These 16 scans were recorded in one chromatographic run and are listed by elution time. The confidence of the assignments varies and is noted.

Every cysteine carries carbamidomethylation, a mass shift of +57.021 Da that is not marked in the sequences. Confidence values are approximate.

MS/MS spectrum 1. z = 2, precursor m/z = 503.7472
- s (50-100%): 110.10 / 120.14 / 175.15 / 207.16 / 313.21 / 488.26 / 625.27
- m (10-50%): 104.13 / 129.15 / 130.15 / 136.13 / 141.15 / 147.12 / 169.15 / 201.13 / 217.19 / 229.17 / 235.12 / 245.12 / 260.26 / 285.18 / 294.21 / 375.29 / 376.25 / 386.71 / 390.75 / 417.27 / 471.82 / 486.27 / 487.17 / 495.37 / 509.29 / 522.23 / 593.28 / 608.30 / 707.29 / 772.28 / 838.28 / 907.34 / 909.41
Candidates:
1. SFFHANQR - 98%
Explained peaks: y1+ (175.15) | y3+ (417.27) | y4+ (488.26) | y4++ (245.12) | y5+ (625.27) | y5++ (313.21) | y6+ (772.28) | y6++ (386.71) | b2+ (235.12) | b4++ (260.26) | y2-H2O+ (285.18) | b2-H2O+ (217.19) | a2+ (207.16) | H immonium (110.10) | F immonium (120.14)

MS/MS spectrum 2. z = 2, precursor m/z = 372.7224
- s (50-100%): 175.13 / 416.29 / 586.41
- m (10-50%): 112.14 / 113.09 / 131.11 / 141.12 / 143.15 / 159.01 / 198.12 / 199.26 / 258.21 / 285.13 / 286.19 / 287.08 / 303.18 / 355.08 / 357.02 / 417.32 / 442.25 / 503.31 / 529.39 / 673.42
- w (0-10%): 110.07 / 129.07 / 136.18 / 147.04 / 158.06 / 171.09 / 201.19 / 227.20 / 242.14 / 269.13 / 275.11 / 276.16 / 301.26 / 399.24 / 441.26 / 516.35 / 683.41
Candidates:
1. ASGLLQR - 99%
Explained peaks: y1+ (175.13) | y2+ (303.18) | y3+ (416.29) | y4+ (529.39) | y5+ (586.41) | y6+ (673.42) | b2+ (159.01) | b5+ (442.25) | y1-NH3+ (158.06) | y2-NH3+ (286.19) | y3-NH3+ (399.24) | b2-H2O+ (141.12) | b3-H2O+ (198.12) | a2+ (131.11) | y3+ 13C (417.32)

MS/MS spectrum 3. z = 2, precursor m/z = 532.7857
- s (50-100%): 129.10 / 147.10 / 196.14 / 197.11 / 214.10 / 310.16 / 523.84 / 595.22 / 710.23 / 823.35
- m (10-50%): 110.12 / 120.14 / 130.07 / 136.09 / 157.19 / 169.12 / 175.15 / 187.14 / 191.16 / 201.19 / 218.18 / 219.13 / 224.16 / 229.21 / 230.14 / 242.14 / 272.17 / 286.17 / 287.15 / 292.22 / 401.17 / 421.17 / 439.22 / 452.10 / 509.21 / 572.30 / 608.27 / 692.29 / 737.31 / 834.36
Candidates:
1. QILDGVEYK - 99%
Explained peaks: y1+ (147.10) | y2+ (310.16) | y3+ (439.22) | y5+ (595.22) | y6+ (710.23) | y7+ (823.35) | b2+ (242.14) | y1-H2O+ (129.10) | y2-H2O+ (292.22) | y6-H2O+ (692.29) | b2-H2O+ (224.16) | b5-H2O+ (509.21) | b6-H2O+ (608.27) | b7-H2O+ (737.31) | a2+ (214.10) | prec-H2O++ (523.84) | Y immonium (136.09)

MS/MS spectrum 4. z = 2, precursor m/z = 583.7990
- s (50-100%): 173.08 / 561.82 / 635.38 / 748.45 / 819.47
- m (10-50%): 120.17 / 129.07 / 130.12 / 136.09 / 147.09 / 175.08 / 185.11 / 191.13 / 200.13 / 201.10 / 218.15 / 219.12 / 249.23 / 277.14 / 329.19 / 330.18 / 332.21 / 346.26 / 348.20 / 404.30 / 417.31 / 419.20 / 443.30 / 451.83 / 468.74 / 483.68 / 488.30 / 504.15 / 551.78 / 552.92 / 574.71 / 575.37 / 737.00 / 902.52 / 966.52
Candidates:
1. AEM[Oxidation]ALFAAQAK - 99%
Explained peaks: y1+ (147.09) | y2+ (218.15) | y3+ (346.26) | y4+ (417.31) | y5+ (488.30) | y6+ (635.38) | y7+ (748.45) | y8+ (819.47) | y9+ (966.52) | y9++ (483.68) | b2+ (201.10) | b3+ (348.20) | b4+ (419.20) | y1-H2O+ (129.07) | y2-H2O+ (200.13) | y3-NH3+ (329.19) | b3-H2O+ (330.18) | a2+ (173.08) | prec-H2O++ (574.71) | F immonium (120.17)

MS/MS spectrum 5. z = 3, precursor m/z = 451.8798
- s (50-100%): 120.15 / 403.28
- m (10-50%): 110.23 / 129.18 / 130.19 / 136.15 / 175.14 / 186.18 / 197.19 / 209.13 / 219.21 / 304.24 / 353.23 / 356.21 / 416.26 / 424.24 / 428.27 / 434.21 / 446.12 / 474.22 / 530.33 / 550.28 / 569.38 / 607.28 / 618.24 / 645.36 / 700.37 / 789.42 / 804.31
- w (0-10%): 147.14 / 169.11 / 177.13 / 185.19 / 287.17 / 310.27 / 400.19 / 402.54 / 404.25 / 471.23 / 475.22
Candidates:
1. FAHFDEGFVER - 99%
Explained peaks: y1+ (175.14) | y3+ (403.28) | y4+ (550.28) | y5+ (607.28) | b2+ (219.21) | b3+ (356.21) | b5+ (618.24) | b7+ (804.31) | y2-NH3+ (287.17) | y2+ or y5++ (304.24) | prec-H2O+++ (446.12) | F immonium (120.15) | y3+ 13C (404.25)

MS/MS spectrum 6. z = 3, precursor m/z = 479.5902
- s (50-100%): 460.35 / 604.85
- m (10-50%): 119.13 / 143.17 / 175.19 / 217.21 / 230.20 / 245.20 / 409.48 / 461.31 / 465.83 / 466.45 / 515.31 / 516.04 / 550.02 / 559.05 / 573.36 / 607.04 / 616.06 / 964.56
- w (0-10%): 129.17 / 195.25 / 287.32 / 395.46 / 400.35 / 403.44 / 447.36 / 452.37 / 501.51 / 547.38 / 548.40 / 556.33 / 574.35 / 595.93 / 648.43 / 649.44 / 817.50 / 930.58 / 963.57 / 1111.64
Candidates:
1. TQPFSDLTFRPK - 90%
Explained peaks: y3+ (400.35) | y4+ (547.38) | y5+ (648.43) | y8+ (963.57) | y10+++ (403.44) | b2+ (230.20) | b7++ (395.46) | y1-H2O+ (129.17)

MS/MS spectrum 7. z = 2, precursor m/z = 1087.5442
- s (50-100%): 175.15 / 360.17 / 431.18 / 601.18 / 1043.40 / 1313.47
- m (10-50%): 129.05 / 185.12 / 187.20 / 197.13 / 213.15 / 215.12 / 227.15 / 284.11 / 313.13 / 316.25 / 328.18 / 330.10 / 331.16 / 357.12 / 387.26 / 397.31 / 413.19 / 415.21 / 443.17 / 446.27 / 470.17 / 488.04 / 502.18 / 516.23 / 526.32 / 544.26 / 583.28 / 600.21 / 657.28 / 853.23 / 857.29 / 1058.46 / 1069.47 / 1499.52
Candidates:
1. ITLSFIGEPEYAYSQDGKR - 99%
Explained peaks: y1+ (175.15) | y3+ (360.17) | y7+ (853.23) | y11+ (1313.47) | y13+ (1499.52) | b2+ (215.12) | b3+ (328.18) | b4+ (415.21) | b2-H2O+ (197.13) | b4-H2O+ (397.31) | b10-H2O+ (1069.47) | a2+ (187.20) | a4+ (387.26) | y9++ or b5-H2O+ (544.26) | y11++ or b6-H2O+ (657.28)

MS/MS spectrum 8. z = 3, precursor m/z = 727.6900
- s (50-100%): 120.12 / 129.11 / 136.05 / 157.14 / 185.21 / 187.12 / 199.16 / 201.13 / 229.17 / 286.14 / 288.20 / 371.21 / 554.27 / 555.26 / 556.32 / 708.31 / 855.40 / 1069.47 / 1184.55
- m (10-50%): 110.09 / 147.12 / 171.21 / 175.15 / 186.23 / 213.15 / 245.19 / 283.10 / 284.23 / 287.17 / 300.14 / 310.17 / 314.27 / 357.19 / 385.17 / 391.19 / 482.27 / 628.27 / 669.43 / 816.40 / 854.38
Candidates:
1. ALDALGDQNVPTYDGPYPFK - 90%
Explained peaks: y1+ (147.12) | y3+ (391.19) | y4+ (554.27) | y6+ (708.31) | y10+ (1184.55) | b2+ (185.21) | b3+ (300.14) | b4+ (371.21) | y1-H2O+ (129.11) | a2+ (157.14) | F immonium (120.12) | Y immonium (136.05)

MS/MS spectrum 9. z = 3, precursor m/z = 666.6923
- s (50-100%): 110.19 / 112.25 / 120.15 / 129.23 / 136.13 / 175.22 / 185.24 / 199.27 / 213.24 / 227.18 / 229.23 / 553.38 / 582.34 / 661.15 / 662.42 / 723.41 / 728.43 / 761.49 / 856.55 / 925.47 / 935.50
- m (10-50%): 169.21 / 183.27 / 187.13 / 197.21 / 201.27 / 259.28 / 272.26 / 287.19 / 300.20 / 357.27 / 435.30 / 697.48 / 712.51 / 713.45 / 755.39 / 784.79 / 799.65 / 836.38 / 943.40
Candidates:
1. GELLVDPEPVLIQEYQR - 55%
2. GELLVDPEPVLLQEYQR - 30%
Explained peaks for the first candidate: y1+ (175.22) | y5+ (723.41) | y6+ (836.38) | b2+ (187.13) | b3+ (300.20) | a3+ (272.26) | Y immonium (136.13)

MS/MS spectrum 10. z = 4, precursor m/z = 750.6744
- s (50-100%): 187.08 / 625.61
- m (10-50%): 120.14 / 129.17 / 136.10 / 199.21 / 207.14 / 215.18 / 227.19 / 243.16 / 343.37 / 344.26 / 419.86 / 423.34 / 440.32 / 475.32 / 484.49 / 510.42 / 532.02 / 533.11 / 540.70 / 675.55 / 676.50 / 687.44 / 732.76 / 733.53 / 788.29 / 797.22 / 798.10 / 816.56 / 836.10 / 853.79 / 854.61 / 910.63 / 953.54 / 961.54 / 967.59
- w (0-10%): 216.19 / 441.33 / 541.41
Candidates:
1. TLPAVNKGDALTLLELTPAQHFTKPPAR - 90%
Explained peaks: y3+ (343.37) | y4+ (440.32) | y7+ (816.56) | y8+ (953.54) | y11++ (625.61) | y13++ (732.76) | y14++ (797.22) | y15++ (853.79) | b2+ (215.18) | b10+ (967.59) | b10++ (484.49) | y4-NH3+ (423.34) | a2+ (187.08) | y14+++ or b11-H2O++ (532.02) | F immonium (120.14) | y4+ 13C (441.33)

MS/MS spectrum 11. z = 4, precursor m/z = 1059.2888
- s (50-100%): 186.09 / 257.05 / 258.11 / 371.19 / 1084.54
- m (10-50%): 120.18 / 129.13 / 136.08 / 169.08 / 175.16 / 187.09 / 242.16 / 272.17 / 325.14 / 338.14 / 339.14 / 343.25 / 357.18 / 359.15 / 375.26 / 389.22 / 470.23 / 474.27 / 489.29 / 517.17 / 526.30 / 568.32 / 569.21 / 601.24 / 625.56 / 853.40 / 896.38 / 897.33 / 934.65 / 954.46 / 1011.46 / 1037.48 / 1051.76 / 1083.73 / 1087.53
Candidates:
1. GQAFLQEVLPPQHHCLHQLWSSLSTAEKDQLEHITR - 90%
Explained peaks: y1+ (175.16) | y3+ (389.22) | y4+ (526.30) | y7+ (896.38) | y8+ (1011.46) | b2+ (186.09) | b3+ (257.05) | b5+ (517.17) | a5+ (489.29) | y27+++ or b10+ (1083.73) | F immonium (120.18)

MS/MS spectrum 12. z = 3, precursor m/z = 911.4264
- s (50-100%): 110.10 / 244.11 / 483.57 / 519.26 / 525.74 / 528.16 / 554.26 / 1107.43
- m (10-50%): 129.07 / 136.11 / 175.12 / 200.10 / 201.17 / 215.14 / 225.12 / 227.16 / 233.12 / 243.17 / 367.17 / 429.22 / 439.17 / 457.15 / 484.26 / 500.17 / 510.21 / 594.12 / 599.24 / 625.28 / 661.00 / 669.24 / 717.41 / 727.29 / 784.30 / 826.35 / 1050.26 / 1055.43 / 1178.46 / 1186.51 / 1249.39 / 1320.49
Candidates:
1. TMSHAAQVASAMILAAAGHEDDFMTR - 99%
Explained peaks: y1+ (175.12) | y4+ (554.26) | y5+ (669.24) | y6+ (784.30) | y8+ (1050.26) | y8++ (525.74) | y9+ (1107.43) | y10+ (1178.46) | y11+ (1249.39) | y11++ (625.28) | y12+ (1320.49) | y12++ (661.00) | y13++ (717.41) | b2+ (233.12) | b4+ (457.15) | b5+ (528.16) | b6+ (599.24) | b7+ (727.29) | b8+ (826.35) | b11+ (1055.43) | b12+ (1186.51) | b4-H2O+ (439.17) | b5-H2O+ (510.21) | H immonium (110.10)

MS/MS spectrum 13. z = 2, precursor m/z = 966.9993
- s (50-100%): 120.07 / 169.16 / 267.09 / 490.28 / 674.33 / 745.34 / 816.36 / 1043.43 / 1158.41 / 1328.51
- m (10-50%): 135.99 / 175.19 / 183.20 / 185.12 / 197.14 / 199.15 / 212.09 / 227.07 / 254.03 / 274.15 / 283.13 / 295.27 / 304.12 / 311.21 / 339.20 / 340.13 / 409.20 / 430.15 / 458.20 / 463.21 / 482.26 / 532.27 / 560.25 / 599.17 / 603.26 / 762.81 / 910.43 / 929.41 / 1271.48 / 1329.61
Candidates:
1. FFGGPVGLDNLAAAIGEER - 99%
Explained peaks: y1+ (175.19) | y2+ (304.12) | y4+ (490.28) | y5+ (603.26) | y6+ (674.33) | y7+ (745.34) | y8+ (816.36) | y9+ (929.41) | y10+ (1043.43) | y11+ (1158.41) | y12+ (1271.48) | y13+ (1328.51) | y15++ (762.81) | b2+ (295.27) | b4+ (409.20) | a2+ (267.09) | y13+ 13C (1329.61)

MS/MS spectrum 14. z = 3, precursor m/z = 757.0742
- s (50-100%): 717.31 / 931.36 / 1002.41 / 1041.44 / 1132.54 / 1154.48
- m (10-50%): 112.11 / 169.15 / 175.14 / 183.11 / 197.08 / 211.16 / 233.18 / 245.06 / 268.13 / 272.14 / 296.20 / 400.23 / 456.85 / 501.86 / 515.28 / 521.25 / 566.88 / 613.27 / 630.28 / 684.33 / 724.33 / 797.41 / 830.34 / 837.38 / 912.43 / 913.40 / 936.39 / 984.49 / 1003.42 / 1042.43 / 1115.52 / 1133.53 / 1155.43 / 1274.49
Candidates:
1. VRDIEALDELLATLSDDKPR - 99%
Explained peaks: y1+ (175.14) | y2+ (272.14) | y3+ (400.23) | y4+ (515.28) | y5+ (630.28) | y6+ (717.31) | y7+ (830.34) | y8+ (931.36) | y9+ (1002.41) | y9++ (501.86) | y10+ (1115.52) | y19+++ (724.33) | b5+ (613.27) | b6+ (684.33) | b7+ (797.41) | b8+ (912.43) | b8++ (456.85) | b9+ (1041.44) | b9++ (521.25) | b10+ (1154.48) | y9-H2O+ (984.49) | y9+ 13C (1003.42) | b9+ 13C (1042.43) | b10+ 13C (1155.43)

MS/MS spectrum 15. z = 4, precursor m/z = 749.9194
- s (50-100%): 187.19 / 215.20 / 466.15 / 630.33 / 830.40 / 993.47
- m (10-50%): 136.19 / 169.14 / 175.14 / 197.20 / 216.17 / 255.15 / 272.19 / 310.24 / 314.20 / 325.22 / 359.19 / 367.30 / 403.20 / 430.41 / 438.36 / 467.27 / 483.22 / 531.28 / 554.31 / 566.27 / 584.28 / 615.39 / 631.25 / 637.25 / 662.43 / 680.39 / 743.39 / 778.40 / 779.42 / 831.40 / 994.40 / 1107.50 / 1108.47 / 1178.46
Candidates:
1. TLVPVLGVPVQSAALSGVDSLYSIVQMPR - 90%
Explained peaks: y1+ (175.14) | y2+ (272.19) | y3+ (403.20) | y4+ (531.28) | y5+ (630.33) | y6+ (743.39) | y7+ (830.40) | y8+ (993.47) | b2+ (215.20) | b3+ (314.20) | b7+ (680.39) | b8+ (779.42) | y2-NH3+ (255.15) | b7-H2O+ (662.43) | a2+ (187.19) | Y immonium (136.19) | y5+ 13C (631.25) | y7+ 13C (831.40) | y8+ 13C (994.40)

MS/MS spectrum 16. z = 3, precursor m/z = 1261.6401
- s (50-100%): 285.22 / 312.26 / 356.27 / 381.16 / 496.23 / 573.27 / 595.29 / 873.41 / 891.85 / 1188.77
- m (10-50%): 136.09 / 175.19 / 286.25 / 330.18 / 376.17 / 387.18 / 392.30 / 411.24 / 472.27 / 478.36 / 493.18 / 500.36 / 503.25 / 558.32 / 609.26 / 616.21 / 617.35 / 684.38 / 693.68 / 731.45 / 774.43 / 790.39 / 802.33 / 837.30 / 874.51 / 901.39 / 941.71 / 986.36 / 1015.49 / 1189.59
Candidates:
1. QQEALGM[Oxidation]VETKGLTAAIEAADAMVKSANVMLVGYEK - 40%
2. QQEALGMVETKGLTAAIEAADAMVKSANVM[Oxidation]LVGYEK - 15%
3. QQEALGMVETKGLTAAIEAADAM[Oxidation]VKSANVMLVGYEK - 5%
Explained peaks for the first candidate: y4+ (496.23) | y5+ (595.29) | b7+ (774.43) | b8+ (873.41) | b11++ (616.21) | b20++ (1015.49) | Y immonium (136.09) | b8+ 13C (874.51)

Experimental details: The origin of the sample is Salmonella phage SPN3US. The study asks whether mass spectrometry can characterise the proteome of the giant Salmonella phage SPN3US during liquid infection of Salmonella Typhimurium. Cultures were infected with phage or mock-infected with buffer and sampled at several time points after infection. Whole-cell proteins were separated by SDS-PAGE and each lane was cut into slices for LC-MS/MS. Sample details: material: cells; medium: M9CA medium with glucose. The enzyme used for digestion was trypsin. The instrument used was Orbitrap Fusion Lumos. MS2 resolution: low (0.5 m/z tolerance).